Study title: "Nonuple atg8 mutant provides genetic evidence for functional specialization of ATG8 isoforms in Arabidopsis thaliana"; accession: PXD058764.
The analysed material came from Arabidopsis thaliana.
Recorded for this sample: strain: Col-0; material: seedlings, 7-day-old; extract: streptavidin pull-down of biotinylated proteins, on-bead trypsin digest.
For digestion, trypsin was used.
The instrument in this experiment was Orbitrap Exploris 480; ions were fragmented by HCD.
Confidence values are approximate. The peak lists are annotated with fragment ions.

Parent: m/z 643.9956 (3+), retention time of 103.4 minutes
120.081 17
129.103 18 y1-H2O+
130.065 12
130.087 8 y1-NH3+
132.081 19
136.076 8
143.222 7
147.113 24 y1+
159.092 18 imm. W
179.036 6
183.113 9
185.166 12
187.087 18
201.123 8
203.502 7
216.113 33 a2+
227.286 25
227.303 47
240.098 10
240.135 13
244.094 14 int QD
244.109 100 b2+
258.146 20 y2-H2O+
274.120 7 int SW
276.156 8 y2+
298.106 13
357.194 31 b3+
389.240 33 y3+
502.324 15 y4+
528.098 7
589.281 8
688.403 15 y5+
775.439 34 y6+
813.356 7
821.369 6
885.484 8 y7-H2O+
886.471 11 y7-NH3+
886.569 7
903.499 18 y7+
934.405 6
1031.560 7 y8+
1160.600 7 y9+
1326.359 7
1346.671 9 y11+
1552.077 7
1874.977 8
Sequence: GWLVQDAEQQSWILEK
Reliability: secure
Mods: none
Chemical formula: C88H132N22O27
Share of listed intensity explained: 60%
Protein's organism: Arabidopsis thaliana
Measured neutral mass: 1928.965 Da